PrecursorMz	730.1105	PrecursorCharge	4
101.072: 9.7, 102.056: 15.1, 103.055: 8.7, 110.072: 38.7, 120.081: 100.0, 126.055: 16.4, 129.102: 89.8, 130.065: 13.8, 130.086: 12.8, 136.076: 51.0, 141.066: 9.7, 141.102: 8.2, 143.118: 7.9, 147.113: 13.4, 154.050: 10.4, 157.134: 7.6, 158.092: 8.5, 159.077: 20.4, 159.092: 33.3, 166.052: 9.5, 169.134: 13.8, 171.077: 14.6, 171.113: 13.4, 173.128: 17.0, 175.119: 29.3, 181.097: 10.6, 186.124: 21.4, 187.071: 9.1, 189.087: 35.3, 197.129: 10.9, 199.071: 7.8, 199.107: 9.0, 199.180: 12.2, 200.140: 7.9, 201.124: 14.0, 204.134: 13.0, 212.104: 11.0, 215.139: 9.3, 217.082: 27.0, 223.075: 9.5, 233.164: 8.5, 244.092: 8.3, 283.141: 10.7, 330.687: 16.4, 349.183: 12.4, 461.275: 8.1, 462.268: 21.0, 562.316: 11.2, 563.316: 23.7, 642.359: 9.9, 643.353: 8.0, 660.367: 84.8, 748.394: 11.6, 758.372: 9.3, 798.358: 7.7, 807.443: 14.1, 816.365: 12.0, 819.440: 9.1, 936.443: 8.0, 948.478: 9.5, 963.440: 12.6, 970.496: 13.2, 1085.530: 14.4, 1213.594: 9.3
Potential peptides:
1) SEGEDGKLFIGTAVDGKQDYFPTLSSR, good
Formula: C128H197N33O45
Monoisotopic mass: 2916.4141 Da
Precursor mass error: -0.4 ppm
Matched intensity: 61%
Backbone bonds with an ion: 12 of 26
Source protein: Plexin-A2 (PLXNA2, O75051)
Residues: 175-201
Taxon: Homo sapiens
Interpreted peaks:
175.119 → y1
349.183 → y3
462.268 → y4
563.316 → y5
660.367 → y6
330.687 → y6^2
807.443 → y7
970.496 → y8
1085.530 → y9
1213.594 → y10
217.082 → b2
816.365 → b8
963.440 → b9
158.092 → y1-17
642.359 → y6-18
199.071 → b2-18
798.358 → b8-18
189.087 → a2
141.066 → internal GT-18
143.118 → internal IG-28
159.077 → internal GT
171.113 → internal IG
173.128 → internal LS-28
181.097 → internal PT-18
186.124 → internal GK
187.071 → internal EG
197.129 → internal TL-18
199.107 → internal PT
201.124 → internal LS
215.139 → internal TL
244.092 → internal QD
101.072 → Q immonium
102.056 → E immonium
120.081 → F immonium
136.076 → Y immonium

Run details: The material is from Homo sapiens. The sample: strain: HUVEC (primary human umbilical vein endothelial cells); material: endothelial cells; treatment: interleukin 1-beta; extract: cytoplasmic fraction; method: Q Exactive, data-dependent acquisition, label-free. The digestion used trypsin. Fragmentation | HCD.